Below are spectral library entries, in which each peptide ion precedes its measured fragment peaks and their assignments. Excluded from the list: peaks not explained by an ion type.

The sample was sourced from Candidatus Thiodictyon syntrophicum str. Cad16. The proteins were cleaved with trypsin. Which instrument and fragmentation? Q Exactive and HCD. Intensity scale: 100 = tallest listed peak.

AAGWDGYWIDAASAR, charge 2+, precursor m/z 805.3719
136.0755 15 imm(Y)
143.0814 9 b(2)
159.0769 9 internal AS
159.0914 50 imm(W)
175.1187 14 y(1)
216.1123 15 internal GW-CO
244.1072 12 internal GW
475.2604 21 y(5)
590.2900 48 y(6)
703.3718 49 y(7)
769.8477 13 y(14)++
889.4516 100 y(8)
1109.5319 38 y(10)
1224.5664 71 y(11)
Estimated probability: 0.99

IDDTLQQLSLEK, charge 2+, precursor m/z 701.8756
129.1023 7 y(1)-H2O
130.0863 11 y(1)-NH3
147.1126 17 y(1)
201.1233 39 a(2)
217.0815 14 internal DT
229.1183 74 b(2)
242.1495 11 internal LQ
258.1451 29 y(2)-H2O
276.1554 16 y(2)
314.0981 36 internal DDT-H2O
332.1086 37 internal DDT
344.1445 36 b(3)
370.2077 9 internal LQQ
389.2394 31 y(3)
427.1817 46 b(4)-H2O
445.1929 44 b(4)
476.2713 100 y(4)
558.2802 10 b(5)
589.3552 41 y(5)
717.4127 63 y(6)
827.4664 14 y(7)-H2O
828.4450 65 y(7)-NH3
845.4715 64 y(7)
958.5544 70 y(8)
1059.6027 31 y(9)
1174.6333 41 y(10)
1289.6658 79 y(11)
Estimated probability: 0.99